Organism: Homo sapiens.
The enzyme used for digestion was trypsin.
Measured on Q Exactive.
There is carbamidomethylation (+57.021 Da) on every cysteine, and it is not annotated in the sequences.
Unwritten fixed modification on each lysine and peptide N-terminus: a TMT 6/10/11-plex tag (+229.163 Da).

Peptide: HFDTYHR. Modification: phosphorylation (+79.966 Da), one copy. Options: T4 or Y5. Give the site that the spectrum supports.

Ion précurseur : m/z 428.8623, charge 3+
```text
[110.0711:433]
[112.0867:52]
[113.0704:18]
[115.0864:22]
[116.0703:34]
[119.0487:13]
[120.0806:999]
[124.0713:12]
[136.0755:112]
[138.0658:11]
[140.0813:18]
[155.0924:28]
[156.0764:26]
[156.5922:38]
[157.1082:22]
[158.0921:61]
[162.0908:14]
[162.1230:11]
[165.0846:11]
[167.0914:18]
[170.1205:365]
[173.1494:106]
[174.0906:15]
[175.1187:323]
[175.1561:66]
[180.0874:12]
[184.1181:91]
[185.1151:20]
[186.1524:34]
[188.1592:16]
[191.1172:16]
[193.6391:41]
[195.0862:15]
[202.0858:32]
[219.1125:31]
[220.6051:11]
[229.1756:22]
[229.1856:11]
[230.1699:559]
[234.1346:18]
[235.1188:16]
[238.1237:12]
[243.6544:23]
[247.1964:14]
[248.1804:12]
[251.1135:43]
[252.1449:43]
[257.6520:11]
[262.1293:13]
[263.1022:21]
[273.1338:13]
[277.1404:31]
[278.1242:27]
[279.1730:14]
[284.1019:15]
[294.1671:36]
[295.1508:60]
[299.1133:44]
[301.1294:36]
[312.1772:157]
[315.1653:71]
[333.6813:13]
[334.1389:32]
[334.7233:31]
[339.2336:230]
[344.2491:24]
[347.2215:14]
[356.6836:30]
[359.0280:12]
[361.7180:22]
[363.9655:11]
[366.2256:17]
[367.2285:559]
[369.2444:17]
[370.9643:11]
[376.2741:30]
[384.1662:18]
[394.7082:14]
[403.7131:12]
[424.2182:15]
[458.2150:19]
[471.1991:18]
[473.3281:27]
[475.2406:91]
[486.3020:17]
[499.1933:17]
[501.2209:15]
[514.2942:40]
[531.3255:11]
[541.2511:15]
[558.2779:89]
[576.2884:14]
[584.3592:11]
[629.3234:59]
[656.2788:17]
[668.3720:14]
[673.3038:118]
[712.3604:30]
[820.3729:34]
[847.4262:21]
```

The modification must be on T4, not on Y5, to fit y3^2 at 238.1237 and y3 at 475.2406. HFDT[Phospho]YHR, with T4 as the site.

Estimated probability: 99%
Ion assignments:
- 120.08: imm(F)
- 230.17: whole tag
- 367.23: b1
- 110.07: imm(H)
- 175.12: y1
- 339.23: a1
- 312.18: y2
- 673.30: y5-H3PO4
- 136.08: imm(Y)
- 184.12: b1^2
- 475.24: y3
- 558.28: y4-H3PO4
- 315.17: b3^2
- 158.09: y1-NH3
- 295.15: y2-NH3
- 629.32: b3
- 112.09: imm(R-NH3)
- 514.29: b2
- 156.59: y2^2
- 294.17: y2-H2O
- 301.13: int YH
- 820.37: y6-H3PO4
- 712.36: b4-H3PO4
- 356.68: b4-H3PO4^2
- 157.11: y1-H2O
- 263.10: int FD
- 458.22: y3-NH3
- 486.30: a2
- 273.13: int YH-CO
- 238.12: y3^2
- 257.65: b2^2